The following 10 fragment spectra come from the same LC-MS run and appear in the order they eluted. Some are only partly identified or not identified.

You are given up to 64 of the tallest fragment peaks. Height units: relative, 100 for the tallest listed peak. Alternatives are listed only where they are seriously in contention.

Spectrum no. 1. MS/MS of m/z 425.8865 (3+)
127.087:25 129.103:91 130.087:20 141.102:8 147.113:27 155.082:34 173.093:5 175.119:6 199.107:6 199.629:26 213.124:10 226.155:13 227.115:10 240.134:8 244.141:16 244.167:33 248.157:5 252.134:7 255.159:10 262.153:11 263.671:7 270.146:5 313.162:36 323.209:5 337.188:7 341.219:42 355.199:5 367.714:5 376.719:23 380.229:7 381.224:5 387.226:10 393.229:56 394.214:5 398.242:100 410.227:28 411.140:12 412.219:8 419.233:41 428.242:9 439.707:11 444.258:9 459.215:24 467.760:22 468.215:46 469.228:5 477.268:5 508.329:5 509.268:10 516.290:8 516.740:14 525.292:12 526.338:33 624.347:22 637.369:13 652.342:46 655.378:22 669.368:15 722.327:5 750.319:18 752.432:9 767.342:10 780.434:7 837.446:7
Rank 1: SRS(ph)LPEKGPPK
Match confidence: almost certain
Calculated mass: 1274.6384 Da | Precursor mass error: -0.6 ppm | Source protein: Filensin (BFSP1, Q12934) | Residues: 605-615 | Species: Homo sapiens
Annotation:
127.087 25 GP-28 internal
129.103 91 y1-18
130.087 20 y1-17
141.102 8 ?
147.113 27 y1
155.082 34 GP internal
173.093 5 ?
175.119 6 ?
199.107 6 ?
199.629 26 ?
213.124 10 ?
226.155 13 y2-18
227.115 10 b2-17
240.134 8 ?
244.141 16 b2
244.167 33 y2
248.157 5 ?
252.134 7 GPP internal
255.159 10 y5-17^2+
262.153 11 b5-98^2+
263.671 7 y5^2+
270.146 5 ?
313.162 36 b3-98
323.209 5 y3-18
337.188 7 PEK-18 internal
341.219 42 y3
355.199 5 PEK internal
367.714 5 y7-18^2+
376.719 23 y7^2+
380.229 7 y4-18
381.224 5 ?
387.226 10 ?
393.229 56 p-98^3+
394.214 5 ?
398.242 100 y4
410.227 28 ?
411.140 12 b3
412.219 8 PEKG internal
419.233 41 b8-98^2+
428.242 9 ?
439.707 11 b7^2+
444.258 9 ?
459.215 24 b8-18^2+
467.760 22 b9-98^2+
468.215 46 ?
469.228 5 ?
477.268 5 ?
508.329 5 ?
509.268 10 ?
516.290 8 b10-98^2+
516.740 14 ?
525.292 12 ?
526.338 33 y5
624.347 22 ?
637.369 13 y6-18
652.342 46 b6-98
655.378 22 y6
669.368 15 ?
722.327 5 a6
750.319 18 b6
752.432 9 y7
767.342 10 ?
780.434 7 b7-98
837.446 7 ?

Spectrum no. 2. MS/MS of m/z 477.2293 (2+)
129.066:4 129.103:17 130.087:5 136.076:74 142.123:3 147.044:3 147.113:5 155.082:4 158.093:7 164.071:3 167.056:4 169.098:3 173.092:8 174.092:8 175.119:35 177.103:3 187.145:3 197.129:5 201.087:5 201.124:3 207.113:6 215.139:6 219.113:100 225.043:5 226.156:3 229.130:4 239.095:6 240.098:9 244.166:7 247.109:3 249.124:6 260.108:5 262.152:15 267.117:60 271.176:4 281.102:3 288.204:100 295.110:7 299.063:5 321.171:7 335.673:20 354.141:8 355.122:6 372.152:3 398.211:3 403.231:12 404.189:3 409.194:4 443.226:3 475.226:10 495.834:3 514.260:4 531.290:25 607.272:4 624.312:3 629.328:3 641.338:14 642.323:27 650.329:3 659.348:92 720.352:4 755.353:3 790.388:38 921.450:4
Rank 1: YMQQN(deam)IR
Match confidence: almost certain
Calculated mass: 952.4437 Da | Precursor mass error: +0.4 ppm | Source protein: Cadherin-2 (CDH2, P19022) | Residues: 527-533 | Species: Homo sapiens
Annotation:
129.066 4 ?
129.103 17 ?
130.087 5 ?
136.076 74 immonium Y
142.123 3 ?
147.044 3 ?
147.113 5 ?
155.082 4 ?
158.093 7 y1-17
164.071 3 ?
167.056 4 ?
169.098 3 ?
173.092 8 ?
174.092 8 ?
175.119 35 y1
177.103 3 ?
187.145 3 ?
197.129 5 ?
201.087 5 ?
201.124 3 ?
207.113 6 ?
215.139 6 ?
219.113 100 ?
225.043 5 ?
226.156 3 ?
229.130 4 ?
239.095 6 ?
240.098 9 ?
244.166 7 ?
247.109 3 ?
249.124 6 ?
260.108 5 MQ internal
262.152 15 ?
267.117 60 a2
271.176 4 y2-17
281.102 3 ?
288.204 100 y2
295.110 7 b2
299.063 5 ?
321.171 7 ?
335.673 20 ?
354.141 8 ?
355.122 6 ?
372.152 3 QQN(deam) internal
398.211 3 ?
403.231 12 y3
404.189 3 ?
409.194 4 ?
443.226 3 ?
475.226 10 ?
495.834 3 ?
514.260 4 y4-17
531.290 25 y4
607.272 4 ?
624.312 3 ?
629.328 3 ?
641.338 14 ?
642.323 27 y5-17
650.329 3 ?
659.348 92 y5
720.352 4 ?
755.353 3 ?
790.388 38 y6
921.450 4 ?

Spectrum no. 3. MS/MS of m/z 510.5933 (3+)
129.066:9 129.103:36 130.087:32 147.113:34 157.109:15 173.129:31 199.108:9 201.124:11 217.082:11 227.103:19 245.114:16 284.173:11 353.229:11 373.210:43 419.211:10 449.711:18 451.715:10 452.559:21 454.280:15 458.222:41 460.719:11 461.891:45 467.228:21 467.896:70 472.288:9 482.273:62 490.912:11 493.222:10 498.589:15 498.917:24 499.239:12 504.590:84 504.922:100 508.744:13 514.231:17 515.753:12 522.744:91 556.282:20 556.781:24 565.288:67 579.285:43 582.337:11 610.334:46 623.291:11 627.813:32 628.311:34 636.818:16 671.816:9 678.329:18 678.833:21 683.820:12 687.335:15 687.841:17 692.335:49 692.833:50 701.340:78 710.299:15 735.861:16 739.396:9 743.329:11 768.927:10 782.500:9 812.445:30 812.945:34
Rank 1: RPVEQPLGEIPEK, carrying a calcium ion in place of two protons (+37.947 Da) at an undetermined site
Match confidence: highly likely
Source protein: Gap junction alpha-8 protein (GJA8, P48165) | Residues: 238-250 | Species: Homo sapiens
Annotation:
129.066 9 ?
129.103 36 y1-18
130.087 32 y1-17
147.113 34 y1
157.109 15 ?
173.129 31 ?
199.108 9 PE-28 internal
201.124 11 ?
217.082 11 ?
227.103 19 PE internal
245.114 16 ?
284.173 11 ?
353.229 11 b3
373.210 43 y3
419.211 10 ?
449.711 18 ?
451.715 10 y8-18^2+
452.559 21 ?
454.280 15 a4
458.222 41 ?
460.719 11 y8^2+
461.891 45 ?
467.228 21 ?
467.896 70 ?
472.288 9 ?
482.273 62 b4
490.912 11 ?
493.222 10 ?
498.589 15 ?
498.917 24 ?
499.239 12 ?
504.590 84 p-18^3+
504.922 100 p-17^3+
508.744 13 ?
514.231 17 b9-17^2+
515.753 12 y9-18^2+
522.744 91 b9^2+
556.282 20 ?
556.781 24 ?
565.288 67 ?
579.285 43 b10^2+
582.337 11 a5
610.334 46 b5
623.291 11 ?
627.813 32 b11^2+
628.311 34 b11^2+ isotope
636.818 16 ?
671.816 9 ?
678.329 18 y12-18^2+
678.833 21 y12-18^2+ isotope
683.820 12 b12-17^2+
687.335 15 y12^2+
687.841 17 y12^2+ isotope
692.335 49 b12^2+
692.833 50 b12^2+ isotope
701.340 78 ?
710.299 15 y6
735.861 16 ?
739.396 9 ?
743.329 11 ?
768.927 10 ?
782.500 9 ?
812.445 30 ?
812.945 34 ?

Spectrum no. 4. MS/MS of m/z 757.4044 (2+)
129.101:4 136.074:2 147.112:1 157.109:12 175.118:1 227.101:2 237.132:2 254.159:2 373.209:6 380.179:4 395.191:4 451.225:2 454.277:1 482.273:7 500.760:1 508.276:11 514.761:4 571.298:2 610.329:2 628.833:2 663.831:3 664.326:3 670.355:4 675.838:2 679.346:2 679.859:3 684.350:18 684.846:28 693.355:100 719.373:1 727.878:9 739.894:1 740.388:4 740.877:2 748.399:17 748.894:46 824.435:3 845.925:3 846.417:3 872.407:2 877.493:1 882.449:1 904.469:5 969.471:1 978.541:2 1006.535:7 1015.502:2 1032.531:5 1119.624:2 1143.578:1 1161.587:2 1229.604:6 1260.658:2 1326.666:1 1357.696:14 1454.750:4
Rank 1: RPVEQPLGEIPEK, carrying a sodium ion in place of a proton (+21.982 Da) at an undetermined site
Match confidence: highly likely
Source protein: Gap junction alpha-8 protein (GJA8, P48165) | Residues: 238-250 | Species: Homo sapiens
Annotation:
129.101 4 y1-18
136.074 2 ?
147.112 1 y1
157.109 12 ?
175.118 1 ?
227.101 2 ?
237.132 2 b2-17
254.159 2 b2
373.209 6 ?
380.179 4 ?
395.191 4 y3
451.225 2 ?
454.277 1 a4
482.273 7 b4
500.760 1 ?
508.276 11 y4
514.761 4 ?
571.298 2 ?
610.329 2 b5
628.833 2 ?
663.831 3 ?
664.326 3 ?
670.355 4 y12-18^2+
675.838 2 b12-17^2+
679.346 2 y12^2+
679.859 3 ?
684.350 18 b12^2+
684.846 28 b12^2+ isotope
693.355 100 ?
719.373 1 ?
727.878 9 ?
739.894 1 ?
740.388 4 ?
740.877 2 ?
748.399 17 p-18^2+
748.894 46 p-17^2+
824.435 3 ?
845.925 3 ?
846.417 3 ?
872.407 2 ?
877.493 1 b8
882.449 1 ?
904.469 5 y8
969.471 1 ?
978.541 2 a9
1006.535 7 b9
1015.502 2 y9-17
1032.531 5 y9
1119.624 2 b10
1143.578 1 y10-18
1161.587 2 y10
1229.604 6 ?
1260.658 2 y11
1326.666 1 ?
1357.696 14 y12
1454.750 4 ?

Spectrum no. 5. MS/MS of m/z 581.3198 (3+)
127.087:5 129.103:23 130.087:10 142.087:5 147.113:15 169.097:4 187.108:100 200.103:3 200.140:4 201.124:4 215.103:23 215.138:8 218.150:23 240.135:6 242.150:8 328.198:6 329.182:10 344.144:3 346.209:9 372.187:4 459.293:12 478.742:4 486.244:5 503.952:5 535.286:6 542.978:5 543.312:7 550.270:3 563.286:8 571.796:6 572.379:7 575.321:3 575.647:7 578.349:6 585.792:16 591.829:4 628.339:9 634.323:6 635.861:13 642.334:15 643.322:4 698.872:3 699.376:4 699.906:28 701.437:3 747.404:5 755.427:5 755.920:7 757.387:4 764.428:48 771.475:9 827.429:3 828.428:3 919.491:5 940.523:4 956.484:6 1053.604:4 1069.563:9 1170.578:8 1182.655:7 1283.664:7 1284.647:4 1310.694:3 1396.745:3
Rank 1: DVEKN(deam)RVEAGALLQAK
Match confidence: almost certain
Calculated mass: 1740.9370 Da | Precursor mass error: +0.3 ppm | Source protein: Phakinin (BFSP2, Q13515) | Residues: 282-297 | Species: Homo sapiens
Annotation:
127.087 5 ?
129.103 23 y1-18
130.087 10 y1-17
142.087 5 ?
147.113 15 y1
169.097 4 ?
187.108 100 a2
200.103 3 QA internal
200.140 4 y2-18
201.124 4 y2-17
215.103 23 b2
215.138 8 ?
218.150 23 y2
240.135 6 ?
242.150 8 LQ internal
328.198 6 y3-18
329.182 10 y3-17
344.144 3 b3
346.209 9 y3
372.187 4 b6^2+
459.293 12 y4
478.742 4 ?
486.244 5 b8^2+
503.952 5 ?
535.286 6 ?
542.978 5 y15^3+
543.312 7 y15^3+ isotope
550.270 3 b10^2+
563.286 8 ?
571.796 6 ?
572.379 7 y5
575.321 3 p-18^3+
575.647 7 p-17^3+
578.349 6 y11^2+
585.792 16 b11^2+
591.829 4 ?
628.339 9 ?
634.323 6 ?
635.861 13 y12^2+
642.334 15 b12^2+
643.322 4 ?
698.872 3 b13^2+
699.376 4 b13^2+ isotope
699.906 28 y13^2+
701.437 3 ?
747.404 5 ?
755.427 5 y14-18^2+
755.920 7 y14-17^2+
757.387 4 ?
764.428 48 y14^2+
771.475 9 y8
827.429 3 ?
828.428 3 ?
919.491 5 ?
940.523 4 ?
956.484 6 ?
1053.604 4 ?
1069.563 9 ?
1170.578 8 b11
1182.655 7 ?
1283.664 7 b12
1284.647 4 ?
1310.694 3 ?
1396.745 3 b13

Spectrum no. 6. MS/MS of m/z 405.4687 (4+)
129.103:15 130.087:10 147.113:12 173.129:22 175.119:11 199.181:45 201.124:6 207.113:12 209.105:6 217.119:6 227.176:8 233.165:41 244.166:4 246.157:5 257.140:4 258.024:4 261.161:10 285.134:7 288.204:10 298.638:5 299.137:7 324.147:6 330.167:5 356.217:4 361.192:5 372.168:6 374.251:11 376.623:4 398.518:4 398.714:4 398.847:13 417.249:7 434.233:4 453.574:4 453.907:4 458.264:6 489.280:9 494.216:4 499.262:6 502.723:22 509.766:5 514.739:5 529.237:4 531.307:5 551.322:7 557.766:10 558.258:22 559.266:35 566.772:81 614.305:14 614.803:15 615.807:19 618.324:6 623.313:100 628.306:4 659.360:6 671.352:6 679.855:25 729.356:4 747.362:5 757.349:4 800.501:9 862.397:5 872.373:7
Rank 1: FLLINRN(deam)EEN(deam)RAK
Match confidence: highly likely
Other possibilities: FLLIN(deam)RNEEN(deam)RAK - less likely
Calculated mass: 1617.8475 Da | Precursor mass error: -1.1 ppm | Source protein: Solute carrier family 2, facilitated glucose transporter member 1 (SLC2A1, P11166) | Residues: 213-225 | Species: Homo sapiens
Annotation under the best match:
129.103 15 y1-18
130.087 10 y1-17
147.113 12 y1
173.129 22 ?
175.119 11 ?
199.181 45 LL-28 internal
201.124 6 y2-17
207.113 12 ?
209.105 6 ?
217.119 6 ?
227.176 8 LL internal
233.165 41 a2
244.166 4 ?
246.157 5 ?
257.140 4 ?
258.024 4 ?
261.161 10 b2
285.134 7 ?
288.204 10 ?
298.638 5 ?
299.137 7 ?
324.147 6 ?
330.167 5 ?
356.217 4 ?
361.192 5 ?
372.168 6 ?
374.251 11 y3
376.623 4 ?
398.518 4 ?
398.714 4 ?
398.847 13 ?
417.249 7 ?
434.233 4 ?
453.574 4 y11^3+
453.907 4 y11^3+ isotope
458.264 6 ?
489.280 9 y4
494.216 4 ?
499.262 6 INRN(deam) internal
502.723 22 ?
509.766 5 ?
514.739 5 ?
529.237 4 ?
531.307 5 ?
551.322 7 ?
557.766 10 y9-18^2+
558.258 22 y9-17^2+
559.266 35 ?
566.772 81 y9^2+
614.305 14 b10-18^2+
614.803 15 b10-17^2+
615.807 19 ?
618.324 6 y5
623.313 100 b10^2+
628.306 4 ?
659.360 6 ?
671.352 6 y11-17^2+
679.855 25 y11^2+
729.356 4 y6-18
747.362 5 y6
757.349 4 ?
800.501 9 ?
862.397 5 y7
872.373 7 ?

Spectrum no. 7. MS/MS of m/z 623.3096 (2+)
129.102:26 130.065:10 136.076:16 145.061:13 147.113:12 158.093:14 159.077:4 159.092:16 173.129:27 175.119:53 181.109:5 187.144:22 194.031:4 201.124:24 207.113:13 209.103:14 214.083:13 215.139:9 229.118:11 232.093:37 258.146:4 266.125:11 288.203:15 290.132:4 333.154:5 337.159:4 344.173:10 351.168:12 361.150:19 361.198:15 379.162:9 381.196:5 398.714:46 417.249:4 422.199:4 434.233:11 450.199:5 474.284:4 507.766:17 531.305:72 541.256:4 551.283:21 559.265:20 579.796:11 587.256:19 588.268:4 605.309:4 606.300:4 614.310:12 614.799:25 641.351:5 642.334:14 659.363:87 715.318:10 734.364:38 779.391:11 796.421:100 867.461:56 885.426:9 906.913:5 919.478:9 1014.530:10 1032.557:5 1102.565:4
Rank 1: SGSFAHQGLWR
Match confidence: almost certain
Calculated mass: 1244.6051 Da | Precursor mass error: -0.3 ppm | Source protein: Lens fiber membrane intrinsic protein (LIM2, P55344) | Residues: 34-44 | Species: Homo sapiens | Peptide ends: one end was not made by the enzyme
Annotation:
129.102 26 ?
130.065 10 ?
136.076 16 ?
145.061 13 b2
147.113 12 ?
158.093 14 y1-17
159.077 4 ?
159.092 16 immonium W
173.129 27 ?
175.119 53 y1
181.109 5 AH-28 internal
187.144 22 ?
194.031 4 ?
201.124 24 ?
207.113 13 ?
209.103 14 AH internal
214.083 13 b3-18
215.139 9 ?
229.118 11 ?
232.093 37 b3
258.146 4 ?
266.125 11 HQ internal
288.203 15 ?
290.132 4 ?
333.154 5 ?
337.159 4 ?
344.173 10 y2-17
351.168 12 a4
361.150 19 b4-18
361.198 15 y2
379.162 9 b4
381.196 5 ?
398.714 46 y6^2+
417.249 4 ?
422.199 4 ?
434.233 11 y7^2+
450.199 5 b5
474.284 4 y3
507.766 17 y8^2+
531.305 72 y4
541.256 4 ?
551.283 21 y9^2+
559.265 20 a6
579.796 11 y10^2+
587.256 19 b6
588.268 4 ?
605.309 4 ?
606.300 4 ?
614.310 12 p-18^2+
614.799 25 p-17^2+
641.351 5 ?
642.334 14 y5-17
659.363 87 y5
715.318 10 b7
734.364 38 ?
779.391 11 y6-17
796.421 100 y6
867.461 56 y7
885.426 9 b9
906.913 5 ?
919.478 9 ?
1014.530 10 y8
1032.557 5 ?
1102.565 4 ?

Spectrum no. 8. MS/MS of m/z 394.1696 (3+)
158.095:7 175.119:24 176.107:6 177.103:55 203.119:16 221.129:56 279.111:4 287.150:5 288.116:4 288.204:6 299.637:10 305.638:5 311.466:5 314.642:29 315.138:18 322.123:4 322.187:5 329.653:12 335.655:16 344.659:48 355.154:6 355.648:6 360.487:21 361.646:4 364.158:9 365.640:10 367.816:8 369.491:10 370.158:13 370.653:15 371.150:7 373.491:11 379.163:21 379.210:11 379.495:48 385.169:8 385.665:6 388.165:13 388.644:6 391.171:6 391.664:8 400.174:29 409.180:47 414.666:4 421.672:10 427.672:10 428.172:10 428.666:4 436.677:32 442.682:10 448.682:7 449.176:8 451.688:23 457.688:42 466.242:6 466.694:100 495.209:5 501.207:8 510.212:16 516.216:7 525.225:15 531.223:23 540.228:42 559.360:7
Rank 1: no reliable match

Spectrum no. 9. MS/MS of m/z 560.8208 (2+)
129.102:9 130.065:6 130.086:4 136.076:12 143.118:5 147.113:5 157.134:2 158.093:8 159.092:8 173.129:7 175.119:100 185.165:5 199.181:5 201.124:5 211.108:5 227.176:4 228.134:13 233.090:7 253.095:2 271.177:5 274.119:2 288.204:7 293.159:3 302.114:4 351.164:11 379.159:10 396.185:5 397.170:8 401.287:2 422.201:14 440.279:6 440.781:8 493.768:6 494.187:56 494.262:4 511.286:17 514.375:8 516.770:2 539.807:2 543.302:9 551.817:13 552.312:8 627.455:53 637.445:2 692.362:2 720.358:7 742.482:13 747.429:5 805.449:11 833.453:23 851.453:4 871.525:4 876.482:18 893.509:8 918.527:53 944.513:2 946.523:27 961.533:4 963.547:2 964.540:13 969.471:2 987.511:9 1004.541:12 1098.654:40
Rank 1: VQEDIILLR with a sodium ion in place of a proton (+21.982 Da) (unlocalised)
Match confidence: highly likely
Source protein: Lactase-like protein (LCTL, Q6UWM7) | Residues: 93-101 | Species: Homo sapiens
Annotation:
129.102 9 ?
130.065 6 ?
130.086 4 ?
136.076 12 ?
143.118 5 ?
147.113 5 ?
157.134 2 ?
158.093 8 y1-17
159.092 8 ?
173.129 7 ?
175.119 100 y1
185.165 5 ?
199.181 5 II-28 internal
201.124 5 ?
211.108 5 b2-17
227.176 4 II internal
228.134 13 b2
233.090 7 ?
253.095 2 ?
271.177 5 y2-17
274.119 2 ?
288.204 7 y2
293.159 3 ?
302.114 4 ?
351.164 11 a3
379.159 10 b3
396.185 5 ?
397.170 8 ?
401.287 2 y3
422.201 14 ?
440.279 6 ?
440.781 8 ?
493.768 6 ?
494.187 56 b4
494.262 4 ?
511.286 17 y8^2+
514.375 8 y4
516.770 2 ?
539.807 2 ?
543.302 9 ?
551.817 13 p-18^2+
552.312 8 p-17^2+
627.455 53 y5
637.445 2 ?
692.362 2 a6
720.358 7 b6
742.482 13 y6
747.429 5 ?
805.449 11 ?
833.453 23 ?
851.453 4 ?
871.525 4 ?
876.482 18 y7-17
893.509 8 y7
918.527 53 a8
944.513 2 ?
946.523 27 b8
961.533 4 ?
963.547 2 ?
964.540 13 ?
969.471 2 ?
987.511 9 ?
1004.541 12 y8-17
1098.654 40 ?

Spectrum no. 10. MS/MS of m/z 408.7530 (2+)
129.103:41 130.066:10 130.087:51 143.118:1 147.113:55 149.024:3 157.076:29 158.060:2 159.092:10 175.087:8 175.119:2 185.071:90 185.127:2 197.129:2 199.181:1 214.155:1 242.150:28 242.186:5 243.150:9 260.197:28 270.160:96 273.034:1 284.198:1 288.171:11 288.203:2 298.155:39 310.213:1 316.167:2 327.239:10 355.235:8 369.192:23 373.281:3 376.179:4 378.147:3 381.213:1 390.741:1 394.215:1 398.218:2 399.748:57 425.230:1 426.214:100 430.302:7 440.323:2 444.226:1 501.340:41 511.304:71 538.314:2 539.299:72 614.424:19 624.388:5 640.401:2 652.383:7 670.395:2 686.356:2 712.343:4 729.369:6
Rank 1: W(ox)LAGLLK
Match confidence: highly likely
Calculated mass: 815.4905 Da | Precursor mass error: +1.1 ppm | Source protein: Lengsin (LGSN, Q5TDP6) | Residues: 344-350 | Species: Homo sapiens
Annotation:
129.103 41 y1-18
130.066 10 ?
130.087 51 y1-17
143.118 1 ?
147.113 55 y1
149.024 3 ?
157.076 29 ?
158.060 2 ?
159.092 10 immonium W
175.087 8 a1
175.119 2 ?
185.071 90 ?
185.127 2 LA internal
197.129 2 ?
199.181 1 ?
214.155 1 ?
242.150 28 LAG internal
242.186 5 y2-18
243.150 9 ?
260.197 28 y2
270.160 96 ?
273.034 1 ?
284.198 1 GLL internal
288.171 11 a2
288.203 2 ?
298.155 39 b2-18
310.213 1 ?
316.167 2 b2
327.239 10 ?
355.235 8 LAGL internal
369.192 23 b3-18
373.281 3 y3
376.179 4 ?
378.147 3 ?
381.213 1 ?
390.741 1 ?
394.215 1 ?
398.218 2 ?
399.748 57 p-18^2+
425.230 1 ?
426.214 100 b4-18
430.302 7 y4
440.323 2 ?
444.226 1 b4
501.340 41 y5
511.304 71 ?
538.314 2 ?
539.299 72 b5-18
614.424 19 y6
624.388 5 ?
640.401 2 ?
652.383 7 b6-18
670.395 2 b6
686.356 2 ?
712.343 4 ?
729.369 6 ?

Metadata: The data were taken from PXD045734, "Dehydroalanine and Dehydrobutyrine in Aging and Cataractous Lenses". Organism of origin: Homo sapiens. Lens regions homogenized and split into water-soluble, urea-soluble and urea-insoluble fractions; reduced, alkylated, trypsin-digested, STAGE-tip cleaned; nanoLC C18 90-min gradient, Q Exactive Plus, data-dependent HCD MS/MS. Experimental condition: material: lens fiber cells; extract: urea-insoluble fraction. Cleavage enzyme: trypsin. How were the ions fragmented? By HCD.